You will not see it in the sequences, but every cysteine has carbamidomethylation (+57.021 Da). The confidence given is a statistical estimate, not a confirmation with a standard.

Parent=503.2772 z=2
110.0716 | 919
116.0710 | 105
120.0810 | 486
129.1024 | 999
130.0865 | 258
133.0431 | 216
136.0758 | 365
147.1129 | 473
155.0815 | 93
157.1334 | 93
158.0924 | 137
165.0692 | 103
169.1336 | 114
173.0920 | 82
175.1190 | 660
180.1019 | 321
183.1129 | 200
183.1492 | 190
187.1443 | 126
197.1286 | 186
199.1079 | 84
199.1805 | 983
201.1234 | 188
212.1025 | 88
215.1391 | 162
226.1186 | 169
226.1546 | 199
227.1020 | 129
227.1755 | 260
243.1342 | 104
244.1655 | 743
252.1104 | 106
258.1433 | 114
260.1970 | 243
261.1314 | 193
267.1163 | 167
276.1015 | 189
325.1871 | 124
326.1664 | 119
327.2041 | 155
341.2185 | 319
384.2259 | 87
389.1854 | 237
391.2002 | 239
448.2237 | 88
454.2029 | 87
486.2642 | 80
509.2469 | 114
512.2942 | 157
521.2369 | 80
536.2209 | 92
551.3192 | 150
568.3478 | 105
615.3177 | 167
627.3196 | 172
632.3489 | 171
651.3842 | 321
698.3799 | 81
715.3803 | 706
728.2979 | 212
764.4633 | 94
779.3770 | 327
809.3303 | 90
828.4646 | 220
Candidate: LLM[Oxidation]QLM[Oxidation]PK
Confidence in the match: 99%
Mods: oxidation on M3 and oxidation on M6
Elemental formula: C44H80N10O12S2
Precursor mass error: -0.0 ppm
Explained intensity: 42%
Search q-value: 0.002
Observed mass: 1004.540 Da
Order taken from the database: Q4-L5
What each peak is:
129.1024  y1-H2O
130.0865  y1-NH3
147.1129  y1
199.1805  a2
226.1546  y2-H2O
227.1755  b2
244.1655  y2
327.2041  y3-CH4SO
389.1854  int(LM[Oxidation]Q)
391.2002  y3
536.2209  int(M[Oxidation]QLM[Oxidation])
568.3478  y5-CH4SO
615.3177  y5-NH3
632.3489  y5
715.3803  y6-CH4SO
779.3770  y6
828.4646  y7-CH4SO

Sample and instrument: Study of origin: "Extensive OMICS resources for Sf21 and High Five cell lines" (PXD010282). Species in the dataset: Spodoptera frugiperda and Trichoplusia ni. Recorded for this sample: strain: Sf21; material: cells; extract: tryptic peptides, high pH reversed-phase prefractionated; method: MaxQuant Andromeda peak list, HCD FTMS. Digested with trypsin. Peaks come from MaxQuant's processed lists, in which most multiply charged fragments are given as 1+.